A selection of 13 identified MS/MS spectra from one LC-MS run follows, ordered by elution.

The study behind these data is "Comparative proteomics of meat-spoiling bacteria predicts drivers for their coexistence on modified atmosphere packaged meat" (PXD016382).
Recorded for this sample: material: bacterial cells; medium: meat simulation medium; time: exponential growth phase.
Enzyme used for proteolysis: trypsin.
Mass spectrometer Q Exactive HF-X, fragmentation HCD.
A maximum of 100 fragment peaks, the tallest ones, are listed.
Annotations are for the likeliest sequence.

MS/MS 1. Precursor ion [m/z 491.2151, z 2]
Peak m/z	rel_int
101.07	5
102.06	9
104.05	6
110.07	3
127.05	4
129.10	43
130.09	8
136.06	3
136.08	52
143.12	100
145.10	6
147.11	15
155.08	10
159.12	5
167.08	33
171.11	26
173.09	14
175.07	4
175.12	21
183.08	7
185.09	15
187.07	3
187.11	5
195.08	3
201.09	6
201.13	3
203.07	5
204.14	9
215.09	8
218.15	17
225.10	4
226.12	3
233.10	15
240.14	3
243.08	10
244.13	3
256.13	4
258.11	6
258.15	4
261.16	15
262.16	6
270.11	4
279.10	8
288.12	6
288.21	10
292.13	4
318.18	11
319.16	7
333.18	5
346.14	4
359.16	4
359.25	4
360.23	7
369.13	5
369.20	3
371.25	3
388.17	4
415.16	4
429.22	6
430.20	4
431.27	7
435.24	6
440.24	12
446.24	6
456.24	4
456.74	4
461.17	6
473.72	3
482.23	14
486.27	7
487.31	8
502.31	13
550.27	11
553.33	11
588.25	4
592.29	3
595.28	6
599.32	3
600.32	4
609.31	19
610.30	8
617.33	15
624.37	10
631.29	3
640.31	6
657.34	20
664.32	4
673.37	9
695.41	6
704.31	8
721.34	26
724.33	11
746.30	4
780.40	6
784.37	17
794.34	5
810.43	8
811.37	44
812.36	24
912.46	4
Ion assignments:
* 175.12 = y1+ +R
* 288.21 = y2+ +I
* 435.24 = y3+ +M(+15.99)
* 550.27 = y4+ +D
* 664.32 = y5+ +N
* 721.34 = y6+ +G
* 371.25 = y3-CH4SO+
* 486.27 = y4-CH4SO+
* 600.32 = y5-CH4SO+
* 657.34 = y6-CH4SO+
* 704.31 = y6-NH3+
* 243.08 = b2-H2O+
* 102.06 = a1+
* 233.10 = a2+
* 104.05 = imm(M)
Proposed sequence: EMGNDM(+15.99)IR - 0.90
Calculated mass: 980.4056 Da
Matched intensity: 16%
Cleavages seen: 6 of 7
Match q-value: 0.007
Probable second peptide in the scan: GLSDYQNGK (2+, m/z 491.24): y1+ 147.11, b2+ 171.11, y2+ 204.14, b3+ 258.15, y3+ 318.18, y4+ 446.24, y5+ 609.31, y6+ 724.33, y7+ 811.37

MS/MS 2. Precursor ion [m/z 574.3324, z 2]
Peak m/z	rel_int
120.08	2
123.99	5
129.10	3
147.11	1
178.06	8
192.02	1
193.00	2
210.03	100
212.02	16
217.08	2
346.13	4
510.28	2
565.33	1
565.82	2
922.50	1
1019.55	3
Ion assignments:
* 147.11 = y1+ +K
* 922.50 = y8+
* 1019.55 = y9+ +P
* 510.28 = y9++
* 565.33 = precursor-H2O++
* 565.82 = precursor-NH3++
Proposed sequence: KPLETMLSTK - 0.90
Calculated mass: 1146.6318 Da
Matched intensity: 7%
Cleavages seen: 3 of 9
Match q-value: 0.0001
Protein: VIT family protein (C122C_1393, A0A9Q3SWT4)

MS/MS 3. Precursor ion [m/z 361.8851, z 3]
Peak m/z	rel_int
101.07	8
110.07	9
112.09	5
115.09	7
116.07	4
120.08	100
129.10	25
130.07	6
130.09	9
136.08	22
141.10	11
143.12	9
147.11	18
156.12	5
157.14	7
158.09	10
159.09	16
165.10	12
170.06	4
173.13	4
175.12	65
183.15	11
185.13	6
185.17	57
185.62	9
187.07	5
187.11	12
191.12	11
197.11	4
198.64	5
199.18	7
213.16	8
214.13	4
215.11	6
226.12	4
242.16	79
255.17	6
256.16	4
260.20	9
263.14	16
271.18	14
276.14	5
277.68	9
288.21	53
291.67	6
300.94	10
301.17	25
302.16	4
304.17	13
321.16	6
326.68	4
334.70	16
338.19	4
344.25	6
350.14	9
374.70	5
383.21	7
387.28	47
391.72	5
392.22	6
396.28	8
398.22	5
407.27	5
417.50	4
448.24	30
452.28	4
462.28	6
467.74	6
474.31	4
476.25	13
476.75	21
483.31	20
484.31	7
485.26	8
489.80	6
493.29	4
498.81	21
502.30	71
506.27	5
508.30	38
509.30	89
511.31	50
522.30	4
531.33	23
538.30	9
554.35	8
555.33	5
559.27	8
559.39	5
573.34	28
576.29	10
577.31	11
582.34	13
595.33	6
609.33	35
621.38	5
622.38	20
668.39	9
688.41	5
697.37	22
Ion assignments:
* 175.12 = y1+ +R
* 288.21 = y2+ +L
* 387.28 = y3+ +V
* 502.30 = y4+ +D
* 573.34 = y5+ +A
* 498.81 = y9++
* 301.17 = b3+ +SGR
* 398.22 = b4+ +P
* 511.31 = b5+ +L
* 256.16 = b5++
* 582.34 = b6+ +A
* 291.67 = b6++
* 697.37 = b7+ +D
* 158.09 = y1-NH3+
* 271.18 = y2-NH3+
* 555.33 = y5-H2O+
* 489.80 = y9-H2O++
* 483.31 = a5+
* 554.35 = a6+
* 112.09 = imm(R-NH3)
Proposed sequence: SGRPLADVLR - 0.99
Calculated mass: 1082.6196 Da
Matched intensity: 31%
Cleavages seen: 8 of 9
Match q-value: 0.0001

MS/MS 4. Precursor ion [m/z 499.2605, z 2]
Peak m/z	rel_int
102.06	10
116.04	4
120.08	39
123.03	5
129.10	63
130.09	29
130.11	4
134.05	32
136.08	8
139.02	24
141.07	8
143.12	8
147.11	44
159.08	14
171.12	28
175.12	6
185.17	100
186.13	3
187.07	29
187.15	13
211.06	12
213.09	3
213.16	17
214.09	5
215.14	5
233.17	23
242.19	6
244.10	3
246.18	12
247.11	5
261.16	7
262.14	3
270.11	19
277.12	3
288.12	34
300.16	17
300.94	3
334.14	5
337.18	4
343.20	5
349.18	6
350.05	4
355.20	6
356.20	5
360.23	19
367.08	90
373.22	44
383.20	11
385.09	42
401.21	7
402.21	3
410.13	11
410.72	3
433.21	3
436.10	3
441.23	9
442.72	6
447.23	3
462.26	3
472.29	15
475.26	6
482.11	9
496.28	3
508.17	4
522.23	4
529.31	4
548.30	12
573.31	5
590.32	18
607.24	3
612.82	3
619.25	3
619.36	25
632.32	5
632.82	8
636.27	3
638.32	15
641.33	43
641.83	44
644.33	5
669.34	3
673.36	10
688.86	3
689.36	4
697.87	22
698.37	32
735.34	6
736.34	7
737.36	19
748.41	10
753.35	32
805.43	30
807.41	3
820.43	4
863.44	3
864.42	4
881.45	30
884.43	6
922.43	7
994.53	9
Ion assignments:
* 147.11 = y1+ +K
* 262.14 = y2+ +D
* 349.18 = y3+ +S
* 462.26 = y4+ +L
* 590.32 = y6+ +GA
* 737.36 = y7+ +M(+15.99)
* 884.43 = y8+ +F
* 442.72 = y8++
* 261.16 = b2+ +LF
* 129.10 = y1-H2O+
* 130.09 = y1-NH3+
* 673.36 = y7-CH4SO+
* 820.43 = y8-CH4SO+
* 410.72 = y8-CH4SO++
* 233.17 = a2+
* 120.08 = imm(F)
* 130.11 = y1-H2O+ iso1
Proposed sequence: LFM(+15.99)GALSDK - 0.90
Calculated mass: 996.4950 Da
Matched intensity: 20%
Cleavages seen: 7 of 8
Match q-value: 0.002
Protein: MFS transporter (KIJ07_04690, A0ABS7V2V4)

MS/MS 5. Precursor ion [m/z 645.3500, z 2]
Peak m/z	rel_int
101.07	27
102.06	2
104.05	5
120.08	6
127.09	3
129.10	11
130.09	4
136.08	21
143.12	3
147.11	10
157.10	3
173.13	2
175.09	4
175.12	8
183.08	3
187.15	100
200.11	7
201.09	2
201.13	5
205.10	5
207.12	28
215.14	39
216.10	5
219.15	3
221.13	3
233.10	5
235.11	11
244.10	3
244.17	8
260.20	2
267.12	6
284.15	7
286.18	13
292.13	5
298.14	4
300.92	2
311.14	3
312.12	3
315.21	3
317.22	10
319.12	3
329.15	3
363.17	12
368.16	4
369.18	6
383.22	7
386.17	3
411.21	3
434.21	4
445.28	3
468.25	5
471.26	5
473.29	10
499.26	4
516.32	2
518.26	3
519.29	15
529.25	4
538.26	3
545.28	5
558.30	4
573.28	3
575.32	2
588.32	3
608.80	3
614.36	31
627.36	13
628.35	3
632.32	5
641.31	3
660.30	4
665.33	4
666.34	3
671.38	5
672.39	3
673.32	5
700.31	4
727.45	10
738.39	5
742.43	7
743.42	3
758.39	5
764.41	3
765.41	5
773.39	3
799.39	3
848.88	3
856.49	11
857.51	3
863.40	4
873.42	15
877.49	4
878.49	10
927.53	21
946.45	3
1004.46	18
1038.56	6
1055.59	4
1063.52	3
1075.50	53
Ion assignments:
* 147.11 = y1+ +K
* 317.22 = y3+ +AV
* 614.36 = y6+ +PAE
* 727.45 = y7+ +L
* 856.49 = y8+ +E
* 927.53 = y9+ +A
* 1055.59 = y10+ +Q
* 235.11 = b2+ +AY
* 363.17 = b3+ +Q
* 434.21 = b4+ +A
* 773.39 = b7+ +ELP
* 129.10 = y1-H2O+
* 130.09 = y1-NH3+
* 1038.56 = y10-NH3+
* 519.29 = y10-H2O++
* 207.12 = a2+
* 298.14 = int(PAE)
* 311.14 = int(QAE-H2O)
* 329.15 = int(QAE)
* 369.18 = int(PAEA)
* 468.25 = int(PAEAV)
* 101.07 = imm(Q)
* 102.06 = imm(E)
* 136.08 = imm(Y)
Proposed sequence: AYQAELPAEAVK - 0.99
Calculated mass: 1288.6663 Da
Matched intensity: 33%
Cleavages seen: 8 of 11
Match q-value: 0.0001

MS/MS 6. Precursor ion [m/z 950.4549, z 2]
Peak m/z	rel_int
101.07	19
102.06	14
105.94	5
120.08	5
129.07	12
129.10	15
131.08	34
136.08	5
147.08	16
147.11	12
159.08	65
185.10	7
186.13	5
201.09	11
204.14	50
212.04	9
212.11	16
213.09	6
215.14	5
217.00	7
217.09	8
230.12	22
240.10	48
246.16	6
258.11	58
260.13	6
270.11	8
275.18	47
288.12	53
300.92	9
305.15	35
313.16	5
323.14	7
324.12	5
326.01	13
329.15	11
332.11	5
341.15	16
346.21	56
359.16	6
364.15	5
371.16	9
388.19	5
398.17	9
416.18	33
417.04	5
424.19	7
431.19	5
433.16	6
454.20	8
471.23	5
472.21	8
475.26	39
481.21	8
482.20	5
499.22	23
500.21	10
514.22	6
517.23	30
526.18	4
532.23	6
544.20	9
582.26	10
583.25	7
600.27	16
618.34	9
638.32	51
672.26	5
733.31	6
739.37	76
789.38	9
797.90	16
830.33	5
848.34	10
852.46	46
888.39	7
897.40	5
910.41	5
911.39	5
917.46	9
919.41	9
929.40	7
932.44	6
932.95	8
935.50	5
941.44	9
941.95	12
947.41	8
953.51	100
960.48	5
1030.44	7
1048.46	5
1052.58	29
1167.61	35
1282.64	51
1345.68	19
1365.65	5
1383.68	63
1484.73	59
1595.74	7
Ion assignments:
* 147.11 = y1+ +K
* 204.14 = y2+ +G
* 275.18 = y3+ +A
* 346.21 = y4+ +A
* 475.26 = y5+ +E
* 638.32 = y6+ +Y
* 739.37 = y7+ +T
* 852.46 = y8+ +L
* 953.51 = y9+ +T
* 1052.58 = y10+ +V
* 1167.61 = y11+ +D
* 1282.64 = y12+ +D
* 1383.68 = y13+ +T
* 1484.73 = y14+ +T
* 159.08 = b2+ +SA
* 288.12 = b3+ +E
* 416.18 = b4+ +Q
* 517.23 = b5+ +T
* 733.31 = b7+ +TD
* 848.34 = b8+ +D
* 947.41 = b9+ +V
* 1048.46 = b10+ +T
* 129.10 = y1-H2O+
* 186.13 = y2-H2O+
* 935.50 = y9-H2O+
* 797.90 = y15-H2O++
* 270.11 = b3-H2O+
* 398.17 = b4-H2O+
* 499.22 = b5-H2O+
* 600.27 = b6-H2O+
* 830.33 = b8-H2O+
* 929.40 = b9-H2O+
* 1030.44 = b10-H2O+
* 131.08 = a2+
* 260.13 = a3+
* 388.19 = a4+
* 919.41 = a9+
* 129.07 = int(AG)
* 201.09 = int(AE)
* 212.11 = int(QT-H2O)
* 215.14 = int(TL)
* 217.09 = int(TD)
* 230.12 = int(QT)
* 240.10 = int(EQ-H2O)
* 258.11 = int(EQ)
* 329.15 = int(AEQ)
* 332.11 = int(TDD)
* 341.15 = int(EQT-H2O)
* 359.16 = int(EQT)
* 364.15 = int(YEA)
* 433.16 = int(TTDD)
* 101.07 = imm(Q)
* 102.06 = imm(E)
* 136.08 = imm(Y)
Proposed sequence: SAEQTTDDVTLTYEAAGK - 0.99
Calculated mass: 1898.8745 Da
Matched intensity: 78%
Cleavages seen: 16 of 17
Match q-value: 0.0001
Protein: Dihydrolipoyl dehydrogenase (lpdA, A0A9Q3SX61)

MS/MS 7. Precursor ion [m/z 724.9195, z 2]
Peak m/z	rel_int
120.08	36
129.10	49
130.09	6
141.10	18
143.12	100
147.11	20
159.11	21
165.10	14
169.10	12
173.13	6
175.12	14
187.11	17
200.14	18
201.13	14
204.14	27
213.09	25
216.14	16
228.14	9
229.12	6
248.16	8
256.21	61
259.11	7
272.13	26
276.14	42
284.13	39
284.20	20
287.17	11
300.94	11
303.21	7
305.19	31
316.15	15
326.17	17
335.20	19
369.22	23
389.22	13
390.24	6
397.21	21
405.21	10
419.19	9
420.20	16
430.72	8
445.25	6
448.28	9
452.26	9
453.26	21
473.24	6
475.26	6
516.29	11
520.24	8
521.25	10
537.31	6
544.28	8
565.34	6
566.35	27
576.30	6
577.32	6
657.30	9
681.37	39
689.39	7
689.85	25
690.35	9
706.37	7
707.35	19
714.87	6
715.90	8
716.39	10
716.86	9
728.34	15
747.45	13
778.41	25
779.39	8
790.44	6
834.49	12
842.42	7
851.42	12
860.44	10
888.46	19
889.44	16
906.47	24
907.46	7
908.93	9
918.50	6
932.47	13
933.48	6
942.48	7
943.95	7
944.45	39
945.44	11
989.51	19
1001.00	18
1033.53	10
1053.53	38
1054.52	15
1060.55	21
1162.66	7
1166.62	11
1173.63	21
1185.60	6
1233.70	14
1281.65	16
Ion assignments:
* 147.11 = y1+ +K
* 204.14 = y2+ +G
* 303.21 = y3+ +V
* 390.24 = y4+ +S
* 537.31 = y5+ +F
* 747.45 = y7+ +PI
* 834.49 = y8+ +S
* 1162.66 = y11+ +NTL
* 1233.70 = y12+ +A
* 216.14 = b2+ +SK
* 287.17 = b3+ +A
* 129.10 = y1-H2O+
* 130.09 = y1-NH3+
* 187.11 = y2-NH3+
* 120.08 = imm(F)
Proposed sequence: SKANTLSPIFSVGK - 0.90
Calculated mass: 1447.8035 Da
Matched intensity: 15%
Cleavages seen: 9 of 13
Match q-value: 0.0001
Probable second peptide in the scan: APDLFQSNEISTK (2+, m/z 725.38): b2+ 169.10, y2+ 248.16, b3+ 284.13, y3+ 335.20, b4+ 397.21, y4+ 448.28, b5+ 544.28, y7+ 778.41, y8+ 906.47, y9+ 1053.53, y10+ 1166.62, y11+ 1281.65

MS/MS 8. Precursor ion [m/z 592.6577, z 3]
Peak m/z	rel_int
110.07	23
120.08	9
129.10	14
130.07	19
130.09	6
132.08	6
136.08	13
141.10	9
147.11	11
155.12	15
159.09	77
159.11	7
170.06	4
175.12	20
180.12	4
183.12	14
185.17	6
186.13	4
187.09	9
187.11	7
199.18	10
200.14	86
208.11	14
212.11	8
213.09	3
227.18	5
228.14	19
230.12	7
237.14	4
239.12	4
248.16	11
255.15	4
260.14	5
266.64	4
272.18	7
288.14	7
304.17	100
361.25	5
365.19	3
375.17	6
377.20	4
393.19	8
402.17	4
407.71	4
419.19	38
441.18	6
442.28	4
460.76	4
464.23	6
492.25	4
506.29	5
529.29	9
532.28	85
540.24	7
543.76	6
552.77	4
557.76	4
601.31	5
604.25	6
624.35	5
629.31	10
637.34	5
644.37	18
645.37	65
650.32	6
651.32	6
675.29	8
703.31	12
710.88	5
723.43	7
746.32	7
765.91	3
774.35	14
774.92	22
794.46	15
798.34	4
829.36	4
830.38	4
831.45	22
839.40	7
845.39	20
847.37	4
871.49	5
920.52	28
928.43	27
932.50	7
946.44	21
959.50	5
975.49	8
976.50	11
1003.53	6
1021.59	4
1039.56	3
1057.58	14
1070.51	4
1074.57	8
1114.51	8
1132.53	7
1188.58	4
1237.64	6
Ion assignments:
* 147.11 = y1+ +K
* 248.16 = y2+ +T
* 361.25 = y3+ +L
* 920.52 = y8+
* 460.76 = y8++
* 1057.58 = y9+ +H
* 529.29 = y9++
* 710.88 = y12++ +TYV
* 774.92 = y14++ +GA
* 228.14 = b2+ +NI
* 129.10 = y1-H2O+
* 130.09 = y1-NH3+
* 1039.56 = y9-H2O+
* 765.91 = y14-H2O++
* 200.14 = a2+
* 212.11 = int(GAT-H2O)
* 230.12 = int(GAT)
* 110.07 = imm(H)
* 120.08 = imm(F)
* 136.08 = imm(Y)
Proposed sequence: NIGATYVHPDVTFLTK - 0.99
Calculated mass: 1774.9254 Da
Matched intensity: 24%
Cleavages seen: 7 of 15
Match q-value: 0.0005
Probable second peptide in the scan: KGVNAPGVAINLPGITEK (3+, m/z 593.35): b2+ 186.13, b7+ 624.35, y6+ 644.37, b8+ 723.43, b9+ 794.46, y8+ 871.49, b11+ 1021.59

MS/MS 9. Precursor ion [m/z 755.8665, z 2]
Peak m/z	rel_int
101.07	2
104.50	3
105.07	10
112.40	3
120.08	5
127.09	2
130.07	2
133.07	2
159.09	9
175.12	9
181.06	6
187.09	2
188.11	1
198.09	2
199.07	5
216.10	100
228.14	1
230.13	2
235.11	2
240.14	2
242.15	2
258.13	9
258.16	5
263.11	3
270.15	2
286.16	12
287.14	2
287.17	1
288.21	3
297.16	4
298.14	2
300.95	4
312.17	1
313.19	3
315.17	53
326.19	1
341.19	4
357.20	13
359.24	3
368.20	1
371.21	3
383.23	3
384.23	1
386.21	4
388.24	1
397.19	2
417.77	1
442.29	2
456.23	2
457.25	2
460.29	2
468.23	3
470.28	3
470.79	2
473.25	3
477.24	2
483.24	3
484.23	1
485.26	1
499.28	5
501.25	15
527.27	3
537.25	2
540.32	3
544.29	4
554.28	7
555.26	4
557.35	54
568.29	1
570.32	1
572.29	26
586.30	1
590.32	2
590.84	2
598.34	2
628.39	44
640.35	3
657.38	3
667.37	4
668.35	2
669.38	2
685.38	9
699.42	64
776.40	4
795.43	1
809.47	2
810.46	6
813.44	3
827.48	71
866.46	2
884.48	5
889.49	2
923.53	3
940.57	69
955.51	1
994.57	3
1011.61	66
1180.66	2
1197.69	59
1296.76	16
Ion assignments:
* 477.24 = y4+
* 590.32 = y5+ +I
* 776.40 = y6+ +W
* 889.49 = y7+ +L
* 263.11 = b2+ +FD
* 501.25 = y8-NH3++
* 235.11 = a2+
* 120.08 = imm(F)
* 159.09 = imm(W)
Proposed sequence: FDETELWIDNTK - 0.90
Calculated mass: 1509.6987 Da
Matched intensity: 5%
Cleavages seen: 5 of 11
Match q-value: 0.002
Protein: Adenine deaminase (ade, A0ABM9UYW2)
Probable second peptide in the scan: SQVWALQAAPTALR (2+, m/z 756.43): y1+ 175.12, b2+ 216.10, y2+ 288.21, b3+ 315.17, y3+ 359.24, y4+ 460.29, y5+ 557.35, b5+ 572.29, y6+ 628.39, b6+ 685.38, y7+ 699.42, b7+ 813.44, y8+ 827.48, y9+ 940.57, b9+ 955.51, y10+ 1011.61, y11+ 1197.69, y12+ 1296.76

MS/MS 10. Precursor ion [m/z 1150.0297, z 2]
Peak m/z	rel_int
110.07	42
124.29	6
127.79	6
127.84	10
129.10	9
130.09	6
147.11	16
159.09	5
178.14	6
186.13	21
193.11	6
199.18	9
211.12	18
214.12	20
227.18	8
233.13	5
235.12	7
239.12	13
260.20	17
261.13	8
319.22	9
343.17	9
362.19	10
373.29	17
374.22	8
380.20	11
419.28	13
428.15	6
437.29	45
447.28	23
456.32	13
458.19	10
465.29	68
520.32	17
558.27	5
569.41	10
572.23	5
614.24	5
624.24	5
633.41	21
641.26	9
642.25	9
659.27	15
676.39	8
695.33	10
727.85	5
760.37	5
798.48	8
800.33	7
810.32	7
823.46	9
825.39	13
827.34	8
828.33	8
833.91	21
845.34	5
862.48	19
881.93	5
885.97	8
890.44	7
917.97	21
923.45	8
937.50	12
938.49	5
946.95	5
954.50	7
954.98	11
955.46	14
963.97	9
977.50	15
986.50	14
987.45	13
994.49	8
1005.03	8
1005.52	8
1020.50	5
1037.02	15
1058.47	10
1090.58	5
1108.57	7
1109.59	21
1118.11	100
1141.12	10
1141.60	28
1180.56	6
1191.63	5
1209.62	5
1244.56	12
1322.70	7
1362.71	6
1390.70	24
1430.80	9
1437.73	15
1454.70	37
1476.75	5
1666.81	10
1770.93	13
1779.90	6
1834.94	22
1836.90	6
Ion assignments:
* 147.11 = y1+ +K
* 558.27 = y4+ +M(+15.99)YT
* 695.33 = y5+ +H
* 1058.47 = y8+ +AYE
* 1244.56 = y9+ +W
* 1454.70 = y11+ +PI
* 727.85 = y11++
* 214.12 = b2+ +NV
* 343.17 = b3+ +E
* 458.19 = b4+ +D
* 572.23 = b5+ +N
* 659.27 = b6+ +S
* 129.10 = y1-H2O+
* 130.09 = y1-NH3+
* 1180.56 = y9-CH4SO+
* 1390.70 = y11-CH4SO+
* 641.26 = b6-H2O+
* 642.25 = b6-NH3+
* 827.34 = b7-H2O+
* 828.33 = b7-NH3+
* 186.13 = a2+
* 110.07 = imm(H)
* 159.09 = imm(W)
Proposed sequence: NVEDNSWPIWAYEHM(+15.99)YTK - 0.99
Calculated mass: 2298.0052 Da
Matched intensity: 24%
Cleavages seen: 11 of 17
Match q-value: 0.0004
Probable second peptide in the scan: IITHPNFNGNTLDNDIM(+15.99)LIK (2+, m/z 1150.11): b2+ 227.18, y2+ 260.20, y3+ 373.29, b4+ 465.29, y4+ 520.32, y5+ 633.41, b6+ 676.39, b7+ 823.46, y7+ 862.48, b8+ 937.50, b10+ 1108.57, b11+ 1209.62, b12+ 1322.70, y12+ 1362.71, b13+ 1437.73, y13+ 1476.75, b15+ 1666.81, b16+ 1779.90, y16+ 1834.94

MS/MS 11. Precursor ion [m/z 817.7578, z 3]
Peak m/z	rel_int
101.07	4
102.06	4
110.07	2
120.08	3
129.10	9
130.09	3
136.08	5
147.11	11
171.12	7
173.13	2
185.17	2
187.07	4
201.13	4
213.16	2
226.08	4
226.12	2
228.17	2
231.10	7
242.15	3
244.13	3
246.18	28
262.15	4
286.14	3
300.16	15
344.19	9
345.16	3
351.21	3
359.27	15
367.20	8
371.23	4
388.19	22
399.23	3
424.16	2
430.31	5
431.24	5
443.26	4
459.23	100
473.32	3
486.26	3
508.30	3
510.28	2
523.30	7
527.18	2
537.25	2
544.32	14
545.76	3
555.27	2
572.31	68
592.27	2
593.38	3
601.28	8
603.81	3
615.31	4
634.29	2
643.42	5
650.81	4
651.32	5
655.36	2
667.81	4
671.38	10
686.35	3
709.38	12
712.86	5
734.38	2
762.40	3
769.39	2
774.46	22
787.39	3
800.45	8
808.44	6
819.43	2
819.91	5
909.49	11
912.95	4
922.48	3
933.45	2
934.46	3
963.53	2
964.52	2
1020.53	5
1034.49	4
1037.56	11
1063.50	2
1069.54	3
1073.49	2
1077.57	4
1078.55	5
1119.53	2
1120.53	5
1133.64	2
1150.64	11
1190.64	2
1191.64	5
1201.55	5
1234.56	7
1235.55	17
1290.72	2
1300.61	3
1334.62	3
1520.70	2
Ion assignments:
* 147.11 = y1+ +K
* 367.20 = y3+ +GY
* 523.30 = y5+ +GV
* 262.15 = y5++
* 709.38 = y6+ +W
* 808.44 = y7+ +V
* 909.49 = y8+ +T
* 1037.56 = y9+ +Q
* 1150.64 = y10+ +I
* 244.13 = b2+ +DK
* 486.26 = b4+ +IE
* 615.31 = b5+ +E
* 686.35 = b6+ +A
* 787.39 = b7+ +T
* 1073.49 = b10+ +NGD
* 537.25 = b10++
* 1201.55 = b11+ +Q
* 601.28 = b11++
* 1300.61 = b12+ +V
* 650.81 = b12++
* 129.10 = y1-H2O+
* 130.09 = y1-NH3+
* 1020.53 = y9-NH3+
* 510.28 = y9-H2O++
* 226.12 = b2-H2O+
* 769.39 = b7-H2O+
* 592.27 = b11-H2O++
* 101.07 = imm(Q)
* 102.06 = imm(E)
* 136.08 = imm(Y)
* 651.32 = b12++ iso1
Proposed sequence: DKIEEATNGDQVIQTVWGVGYK via the M+1 peak - 0.90
Calculated mass: 2449.2125 Da
Matched intensity: 24%
Cleavages seen: 15 of 21
Probable second peptide in the scan: TELVITELTQADTAK (2+, m/z 816.95): b2+ 231.10, b3+ 344.19, b4+ 443.26, y7+ 734.38, y11+ 1190.64

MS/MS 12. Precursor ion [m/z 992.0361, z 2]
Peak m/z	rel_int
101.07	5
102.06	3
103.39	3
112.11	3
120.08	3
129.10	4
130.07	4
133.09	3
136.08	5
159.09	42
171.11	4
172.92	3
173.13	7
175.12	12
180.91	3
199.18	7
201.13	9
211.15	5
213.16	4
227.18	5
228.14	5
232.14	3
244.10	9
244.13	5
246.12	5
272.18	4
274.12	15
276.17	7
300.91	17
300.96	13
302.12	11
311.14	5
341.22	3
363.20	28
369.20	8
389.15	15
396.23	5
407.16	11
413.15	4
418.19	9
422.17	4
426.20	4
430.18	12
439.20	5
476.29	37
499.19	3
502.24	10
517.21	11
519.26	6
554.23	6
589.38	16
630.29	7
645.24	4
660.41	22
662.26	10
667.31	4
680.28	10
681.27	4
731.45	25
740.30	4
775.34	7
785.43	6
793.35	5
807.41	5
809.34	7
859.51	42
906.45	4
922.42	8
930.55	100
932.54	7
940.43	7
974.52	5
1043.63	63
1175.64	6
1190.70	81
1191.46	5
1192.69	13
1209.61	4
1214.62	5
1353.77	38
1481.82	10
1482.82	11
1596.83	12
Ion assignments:
* 175.12 = y1+ +R
* 276.17 = y2+ +T
* 363.20 = y3+ +S
* 476.29 = y4+ +L
* 589.38 = y5+ +I
* 660.41 = y6+ +A
* 731.45 = y7+ +A
* 859.51 = y8+ +Q
* 930.55 = y9+ +A
* 1043.63 = y10+ +I
* 1190.70 = y11+ +F
* 1353.77 = y12+ +Y
* 1481.82 = y13+ +Q
* 201.13 = b2+ +IS
* 502.24 = b4+ +WD
* 630.29 = b5+ +Q
* 793.35 = b6+ +Y
* 940.43 = b7+ +F
* 369.20 = b3-H2O+
* 775.34 = b6-H2O+
* 922.42 = b7-H2O+
* 173.13 = a2+
* 199.18 = int(IL-CO)
* 227.18 = int(IL)
* 244.10 = int(DQ)
* 274.12 = int(SW)
* 302.12 = int(WD)
* 311.14 = int(YF)
* 389.15 = int(SWD)
* 407.16 = int(DQY)
* 430.18 = int(WDQ)
* 439.20 = int(QYF)
* 517.21 = int(SWDQ)
* 554.23 = int(DQYF)
* 101.07 = imm(Q)
* 120.08 = imm(F)
* 136.08 = imm(Y)
* 159.09 = imm(W)
* 1482.82 = y13+ iso1
Proposed sequence: ISWDQYFIAQAAILSTR - 0.99
Calculated mass: 1982.0262 Da
Matched intensity: 75%
Cleavages seen: 14 of 16
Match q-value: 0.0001

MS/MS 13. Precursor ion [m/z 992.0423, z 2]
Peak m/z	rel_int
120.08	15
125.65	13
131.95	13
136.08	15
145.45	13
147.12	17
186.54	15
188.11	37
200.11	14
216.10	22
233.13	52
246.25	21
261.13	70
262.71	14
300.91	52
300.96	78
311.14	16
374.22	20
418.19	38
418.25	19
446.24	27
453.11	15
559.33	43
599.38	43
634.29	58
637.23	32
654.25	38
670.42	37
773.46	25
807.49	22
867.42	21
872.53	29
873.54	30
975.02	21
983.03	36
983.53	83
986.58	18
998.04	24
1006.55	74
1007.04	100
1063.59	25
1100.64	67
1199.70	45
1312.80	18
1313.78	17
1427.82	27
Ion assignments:
* 446.24 = y4+
* 559.33 = y5+ +I
* 773.46 = y7+ +TI
* 872.53 = y8+ +V
* 1100.64 = y10+ +DI
* 1199.70 = y11+ +V
* 1312.80 = y12+ +L
* 1427.82 = y13+ +D
* 200.11 = b2+ +QA
* 654.25 = b6-NH3+
* 983.03 = precursor-H2O++
* 983.53 = precursor-NH3++
* 873.54 = y8+ iso1
Proposed sequence: QAQNNDLVDIVTIIEAAR - 0.99
Calculated mass: 1982.0433 Da
Matched intensity: 31%
Cleavages seen: 9 of 17
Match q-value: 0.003
Protein: Acetyltransferase, GNAT family (C122C_0547, A0ABP2B1E9)